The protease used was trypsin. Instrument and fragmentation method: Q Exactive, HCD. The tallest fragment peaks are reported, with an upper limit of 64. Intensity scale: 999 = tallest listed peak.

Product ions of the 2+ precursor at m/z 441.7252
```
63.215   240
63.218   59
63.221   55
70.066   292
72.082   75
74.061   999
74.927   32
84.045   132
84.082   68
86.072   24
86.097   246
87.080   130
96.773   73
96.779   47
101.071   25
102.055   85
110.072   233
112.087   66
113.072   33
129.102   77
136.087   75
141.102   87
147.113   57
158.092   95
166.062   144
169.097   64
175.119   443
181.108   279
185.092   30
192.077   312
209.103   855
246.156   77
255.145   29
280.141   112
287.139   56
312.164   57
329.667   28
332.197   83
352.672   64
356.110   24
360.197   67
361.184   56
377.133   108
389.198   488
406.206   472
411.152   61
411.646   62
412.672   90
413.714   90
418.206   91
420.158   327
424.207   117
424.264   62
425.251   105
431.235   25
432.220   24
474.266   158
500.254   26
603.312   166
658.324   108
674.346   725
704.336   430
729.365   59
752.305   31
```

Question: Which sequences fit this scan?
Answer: AHAELGER - 0.99

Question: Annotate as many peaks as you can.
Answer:
- immonium E-H2O, 84.045
- immonium L/I, 86.097
- immonium E, 102.055
- immonium H, 110.072
- immonium R-NH3, 112.087
- y1-NH3, 158.092
- y1, 175.119
- a2, 181.108
- b2, 209.103
- b3, 280.141
- y2-NH3, 287.139
- y3, 361.184
- y7²⁺, 406.206
- y4, 474.266
- y5, 603.312
- y6, 674.346

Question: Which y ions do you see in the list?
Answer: y1, y3, y4, y5, y6 and y7.

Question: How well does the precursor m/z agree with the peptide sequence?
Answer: theoretical_mz=441.7250; error=+0.4 ppm.

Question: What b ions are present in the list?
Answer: b2 and b3.

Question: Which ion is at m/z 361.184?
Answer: The peak at m/z 361.184 is the ion y3, which here means the last 3 residues (GER), charge 1+.